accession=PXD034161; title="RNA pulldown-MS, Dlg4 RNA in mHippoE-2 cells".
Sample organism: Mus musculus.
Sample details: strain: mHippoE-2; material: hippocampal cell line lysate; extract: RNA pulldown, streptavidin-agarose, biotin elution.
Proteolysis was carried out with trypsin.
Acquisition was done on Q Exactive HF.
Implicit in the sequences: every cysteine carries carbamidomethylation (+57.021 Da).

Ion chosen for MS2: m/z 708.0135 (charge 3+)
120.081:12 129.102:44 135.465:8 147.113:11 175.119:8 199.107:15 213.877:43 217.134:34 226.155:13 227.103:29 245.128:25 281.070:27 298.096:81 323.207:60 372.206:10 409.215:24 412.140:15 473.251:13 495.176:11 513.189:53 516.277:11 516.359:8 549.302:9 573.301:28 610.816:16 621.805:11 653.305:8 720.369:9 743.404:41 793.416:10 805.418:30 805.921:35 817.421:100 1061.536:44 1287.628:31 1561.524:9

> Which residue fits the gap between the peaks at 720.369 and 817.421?
With a residue mass of 97.053, proline (P) matches the gap of 97.052.

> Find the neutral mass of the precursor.
The expression (m/z − 1.00728) × 3 evaluates to 2121.019 Da.

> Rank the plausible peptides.
CHNTPPKPEPFPFGPSGQK
Assignment confidence: very high

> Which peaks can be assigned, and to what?
| m/z | ion |
|---|---|
| 147.11 | y1 +K |
| 516.28 | y5 |
| 573.30 | y6 +G |
| 720.37 | y7 +F |
| 817.42 | y8 +P |
| 409.22 | y8++ |
| 1061.54 | y10 +PF |
| 1287.63 | y12 +PE |
| 805.42 | y15++ +PPK |
| 298.10 | b2 +CH |
| 412.14 | b3 +N |
| 513.19 | b4 +T |
| 653.31 | b11++ |
| 129.10 | y1-H2O |
| 495.18 | b4-H2O |
| 199.11 | int(TP) |
| 217.13 | int(PF-CO) |
| 226.16 | int(PK) |
| 227.10 | int(PE) |
| 245.13 | int(PF) |
| 323.21 | int(PPK) |
| 549.30 | int(PPKPE) |
| 120.08 | Imm-F |
| 805.92 | y15++ 13C |

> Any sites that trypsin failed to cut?
None present.

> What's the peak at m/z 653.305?
The peak at m/z 653.305 comes from b11++, that is, the first 11 residues (CHNTPPKPEPF), charge 2+.